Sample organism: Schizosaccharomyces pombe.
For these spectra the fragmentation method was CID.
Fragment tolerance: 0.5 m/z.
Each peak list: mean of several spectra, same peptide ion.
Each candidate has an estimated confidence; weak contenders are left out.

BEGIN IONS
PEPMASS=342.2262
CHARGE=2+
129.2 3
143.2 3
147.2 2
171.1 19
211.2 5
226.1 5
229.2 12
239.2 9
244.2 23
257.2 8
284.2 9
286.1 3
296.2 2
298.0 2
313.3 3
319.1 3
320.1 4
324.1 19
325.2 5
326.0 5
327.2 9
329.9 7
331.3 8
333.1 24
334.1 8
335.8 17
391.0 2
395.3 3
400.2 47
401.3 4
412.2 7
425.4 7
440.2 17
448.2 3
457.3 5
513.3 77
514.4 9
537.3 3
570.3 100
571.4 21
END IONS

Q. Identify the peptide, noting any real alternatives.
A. IGLGVPK
Reliability: confident

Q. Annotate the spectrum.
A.
147.2	y1
171.1	b2
226.1	y2-H2O
244.2	y2
257.2	y5(2+)
284.2	b3
333.1	precursor-H2O(2+)
400.2	y4
401.3	y4 iso1
440.2	b5
513.3	y5
514.4	y5 iso1
537.3	b6
570.3	y6
571.4	y6 iso1

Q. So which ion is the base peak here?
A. m/z 570.3 is y6: the last 6 residues (GLGVPK), charge 1+.

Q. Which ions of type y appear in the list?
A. y1, y2, y4, y5 and y6.